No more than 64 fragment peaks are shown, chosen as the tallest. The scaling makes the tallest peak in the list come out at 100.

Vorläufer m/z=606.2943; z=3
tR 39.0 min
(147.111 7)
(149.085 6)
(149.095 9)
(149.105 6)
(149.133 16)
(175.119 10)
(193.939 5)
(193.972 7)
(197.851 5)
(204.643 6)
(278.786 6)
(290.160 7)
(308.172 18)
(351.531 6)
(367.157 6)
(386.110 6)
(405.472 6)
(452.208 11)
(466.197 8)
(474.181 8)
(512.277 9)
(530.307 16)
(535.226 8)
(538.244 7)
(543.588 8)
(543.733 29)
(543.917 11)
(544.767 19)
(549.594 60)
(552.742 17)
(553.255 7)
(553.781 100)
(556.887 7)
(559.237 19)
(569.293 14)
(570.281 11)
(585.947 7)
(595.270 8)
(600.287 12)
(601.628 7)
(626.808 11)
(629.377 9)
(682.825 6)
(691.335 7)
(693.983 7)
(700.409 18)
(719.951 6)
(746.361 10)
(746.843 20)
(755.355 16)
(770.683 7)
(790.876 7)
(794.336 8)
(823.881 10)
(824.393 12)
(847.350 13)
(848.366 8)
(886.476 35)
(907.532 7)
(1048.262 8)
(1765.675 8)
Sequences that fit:
#1 AVHQEN[Deamidated]GGHGEAVNAGLR (0.99)
Elemental formula: C74H117N27O27
Calculated monoisotopic mass: 1815.8612 Da
Intensity explained: 42%
Bond coverage: 11 of 17
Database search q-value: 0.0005
Protein: Glycosyltransferase 2-like domain-containing protein (CLOSTASPAR_01681, C0CXG0)
Organism: [Clostridium] asparagiforme
Order not shown by the fragments: A1-V2, G10-E11, N14-L17
Fragment matches: 175.119 = y1 | 290.160 = b3-H2O | 308.172 = b3 | 466.197 = b9 2+ | 512.277 = y10 2+ | 530.307 = y5 | 549.594 = y16 3+ | 559.237 = b11 2+ | 569.293 = y12 2+ | 600.287 = prec-H2O 3+ | 626.808 = y13 2+ | 629.377 = y6 | 682.825 = y14-NH3 2+ | 691.335 = y14 2+ | 700.409 = y7 | 746.361 = y15-H2O 2+ | 746.843 = y15-NH3 2+ | 755.355 = y15 2+ | 794.336 = b8 | 823.881 = y16 2+ | 886.476 = y9

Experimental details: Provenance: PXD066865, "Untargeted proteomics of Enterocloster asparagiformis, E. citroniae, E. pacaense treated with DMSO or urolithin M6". Recorded for this sample: material: cell lysate; treatment: vehicle (DMSO); time: 4 h. Proteolysis was carried out with trypsin. MS used: Orbitrap Fusion.